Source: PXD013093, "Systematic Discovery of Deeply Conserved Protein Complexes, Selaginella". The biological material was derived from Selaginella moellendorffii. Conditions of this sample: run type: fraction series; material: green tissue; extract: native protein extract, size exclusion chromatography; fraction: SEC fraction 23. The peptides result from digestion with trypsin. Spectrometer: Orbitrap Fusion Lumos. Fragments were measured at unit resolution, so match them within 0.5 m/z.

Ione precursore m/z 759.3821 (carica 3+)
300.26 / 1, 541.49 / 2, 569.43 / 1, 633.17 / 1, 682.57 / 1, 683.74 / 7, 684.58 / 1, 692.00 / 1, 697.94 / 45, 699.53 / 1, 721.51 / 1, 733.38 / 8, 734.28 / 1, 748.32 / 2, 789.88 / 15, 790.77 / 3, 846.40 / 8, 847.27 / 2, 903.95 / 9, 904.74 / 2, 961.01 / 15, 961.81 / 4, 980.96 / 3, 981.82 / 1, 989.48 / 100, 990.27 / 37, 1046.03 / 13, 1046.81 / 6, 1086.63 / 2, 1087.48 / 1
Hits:
1) DAIGNDILVTEWLASHPPGDR (confidence 90%)
Modified residues: none | Molecular formula: C100H154N28O33 | Calculated monoisotopic mass: 2275.1233 Da | Error: +0.5 ppm | Backbone bonds with an ion: 6 of 20 | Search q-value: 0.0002 | Order taken from the database: D1-A2, G4-N5, L8-V9, T10-R21
Identified fragments: 989.48 y18²⁺, 789.88 y14²⁺, 1046.03 y19²⁺, 903.95 y16²⁺, 846.40 y15²⁺, 683.74 y12²⁺, 980.96 y18-NH3²⁺